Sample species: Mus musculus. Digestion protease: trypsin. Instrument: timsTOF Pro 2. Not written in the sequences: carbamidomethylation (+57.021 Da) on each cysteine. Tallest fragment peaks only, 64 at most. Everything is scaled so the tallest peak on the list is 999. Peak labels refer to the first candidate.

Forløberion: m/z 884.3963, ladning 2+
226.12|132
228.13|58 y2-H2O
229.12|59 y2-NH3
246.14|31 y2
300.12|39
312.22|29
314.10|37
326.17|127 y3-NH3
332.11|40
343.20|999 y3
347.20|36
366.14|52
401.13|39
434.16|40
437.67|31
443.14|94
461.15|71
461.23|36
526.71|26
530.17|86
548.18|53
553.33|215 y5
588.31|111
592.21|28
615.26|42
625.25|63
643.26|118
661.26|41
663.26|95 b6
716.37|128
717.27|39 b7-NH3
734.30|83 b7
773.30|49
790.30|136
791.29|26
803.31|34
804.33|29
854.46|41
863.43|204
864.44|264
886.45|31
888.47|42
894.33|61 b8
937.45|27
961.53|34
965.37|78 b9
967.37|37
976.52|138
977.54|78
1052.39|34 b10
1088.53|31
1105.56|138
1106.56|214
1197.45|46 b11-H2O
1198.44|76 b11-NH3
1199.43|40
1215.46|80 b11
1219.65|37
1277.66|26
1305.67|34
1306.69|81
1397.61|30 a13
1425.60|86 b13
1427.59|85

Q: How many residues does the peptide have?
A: Number of residues: 16.

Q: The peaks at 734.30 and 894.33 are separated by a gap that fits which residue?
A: The spacing of 160.03 matches cysteine (C) with carbamidomethylation, whose residue mass is 160.03.

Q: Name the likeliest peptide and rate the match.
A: NM(+15.99)CGLAACASYPIPQV
Reliability: confident
Likely interfering peptide: DDTESLEIFQNEVAR (2+), giving 332.11 b3 | 461.15 b4 | 588.31 y5 | 716.37 y6 | 863.43 y7 | 976.52 y8 | 1105.56 y9 | 1305.67 y11